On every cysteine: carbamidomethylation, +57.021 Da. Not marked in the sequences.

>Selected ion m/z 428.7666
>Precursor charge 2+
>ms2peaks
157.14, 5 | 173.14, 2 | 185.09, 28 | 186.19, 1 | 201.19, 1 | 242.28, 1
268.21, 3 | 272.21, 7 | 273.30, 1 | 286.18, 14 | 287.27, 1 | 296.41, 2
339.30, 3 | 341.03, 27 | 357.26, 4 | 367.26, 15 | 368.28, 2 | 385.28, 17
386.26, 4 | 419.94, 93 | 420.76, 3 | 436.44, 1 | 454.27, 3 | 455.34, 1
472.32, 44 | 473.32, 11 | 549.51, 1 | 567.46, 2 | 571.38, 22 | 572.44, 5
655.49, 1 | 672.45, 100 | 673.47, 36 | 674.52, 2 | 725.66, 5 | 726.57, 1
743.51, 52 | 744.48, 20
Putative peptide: LSALSLPR
How sure: 0.75
Other contenders: LASLSLPR, 0.25
These differ by one swap of neighbours.
Measured neutral mass: 855.519 Da
Peak identities for the leading candidate:
157.14	y1-H2O
357.26	a4
367.26	b4-H2O or y3-H2O
385.28	y3 or b4
419.94	precursor-H2O++
472.32	y4
473.32	y4 M+1
743.51	y7
744.48	y7 M+1

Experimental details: The biological source of the sample is Populus tremula x Populus alba. The sample: strain: INRA 717-1B4; material: leaf; extract: chitin bead affinity pull-down, SDS-PAGE gel slice in-gel tryptic digest. For digestion, trypsin was used. The peptides were measured on LTQ Orbitrap Velos. The fragment scans are low resolution (about ±0.5 m/z).